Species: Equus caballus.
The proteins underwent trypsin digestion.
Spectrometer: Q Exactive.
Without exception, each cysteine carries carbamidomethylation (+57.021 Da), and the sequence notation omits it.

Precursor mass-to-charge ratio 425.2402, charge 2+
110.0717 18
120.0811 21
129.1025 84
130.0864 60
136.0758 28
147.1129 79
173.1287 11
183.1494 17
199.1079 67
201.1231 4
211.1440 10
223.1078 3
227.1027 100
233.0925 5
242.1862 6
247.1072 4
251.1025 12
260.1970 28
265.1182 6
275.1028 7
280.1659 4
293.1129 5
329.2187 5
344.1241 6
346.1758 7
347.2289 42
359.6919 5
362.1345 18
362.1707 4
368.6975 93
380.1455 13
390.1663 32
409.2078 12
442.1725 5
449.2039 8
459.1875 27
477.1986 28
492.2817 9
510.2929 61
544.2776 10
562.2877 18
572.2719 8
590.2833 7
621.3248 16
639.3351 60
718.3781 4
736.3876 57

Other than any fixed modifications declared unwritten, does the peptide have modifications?
The answer is no.

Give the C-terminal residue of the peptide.
Lysine (K)

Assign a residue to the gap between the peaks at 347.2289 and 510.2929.
With a residue mass of 163.0633, tyrosine (Y) matches the gap of 163.0640.

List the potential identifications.
LPEYSLK, 0.99

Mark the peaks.
147.1129 -> y_1, 260.1970 -> y_2, 347.2289 -> y_3, 510.2929 -> y_4, 639.3351 -> y_5, 736.3876 -> y_6, 368.6975 -> y_6++, 211.1440 -> b_2, 590.2833 -> b_5, 129.1025 -> y_1-H2O, 130.0864 -> y_1-NH3, 242.1862 -> y_2-H2O, 329.2187 -> y_3-H2O, 492.2817 -> y_4-H2O, 621.3248 -> y_5-H2O, 718.3781 -> y_6-H2O, 359.6919 -> y_6-H2O++, 572.2719 -> b_5-H2O, 183.1494 -> a_2, 562.2877 -> a_5, 173.1287 -> int SL-CO, 199.1079 -> int PE-CO, 201.1231 -> int SL, 223.1078 -> int YS-CO, 227.1027 -> int PE, 233.0925 -> int YS-H2O, 251.1025 -> int YS, 265.1182 -> int EY-CO, 275.1028 -> int EY-H2O, 293.1129 -> int EY, 362.1345 -> int EYS-H2O, 380.1455 -> int EYS, 390.1663 -> int PEY, 477.1986 -> int PEYS, 136.0758 -> Y immonium

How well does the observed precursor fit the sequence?
Theory gives m/z 425.2395; the error is then +1.7 ppm.

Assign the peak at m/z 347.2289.
The peak at m/z 347.2289 is assigned to y_3, which represents the last 3 residues (SLK), charge 1+.

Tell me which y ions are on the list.
y1, y2, y3, y4, y5 and y6.